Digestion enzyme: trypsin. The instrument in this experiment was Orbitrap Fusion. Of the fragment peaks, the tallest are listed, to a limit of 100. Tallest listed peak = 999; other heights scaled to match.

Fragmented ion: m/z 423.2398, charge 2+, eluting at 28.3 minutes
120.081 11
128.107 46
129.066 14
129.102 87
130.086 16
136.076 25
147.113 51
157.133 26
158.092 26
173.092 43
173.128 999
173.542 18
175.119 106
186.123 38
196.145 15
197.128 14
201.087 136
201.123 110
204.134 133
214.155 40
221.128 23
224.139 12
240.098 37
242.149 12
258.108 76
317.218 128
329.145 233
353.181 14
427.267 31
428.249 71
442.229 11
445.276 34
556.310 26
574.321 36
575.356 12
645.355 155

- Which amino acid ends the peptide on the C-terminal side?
  That is lysine (K).

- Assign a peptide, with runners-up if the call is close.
  1) SLAEQIGK 99%

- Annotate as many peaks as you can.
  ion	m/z
y1-H2O+	129.102
y1-NH3+	130.086
y1+	147.113
internal AE-CO	173.092
a2+	173.128
y2-H2O+	186.123
internal AE	201.087
b2+	201.123
y2+	204.134
internal QI-CO	214.155
internal EQ-H2O	240.098
internal QI	242.149
internal EQ	258.108
y3+	317.218
internal AEQ	329.145
y4-H2O+	427.267
y4-NH3+	428.249
internal LAEQ	442.229
y4+	445.276
y5-H2O+	556.310
y5+	574.321
y6+	645.355

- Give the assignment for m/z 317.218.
  m/z 317.218 is y3+: the last 3 residues (IGK), charge 1+.

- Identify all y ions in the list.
  y1, y2, y3, y4, y5 and y6.

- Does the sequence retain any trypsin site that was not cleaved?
  Zero.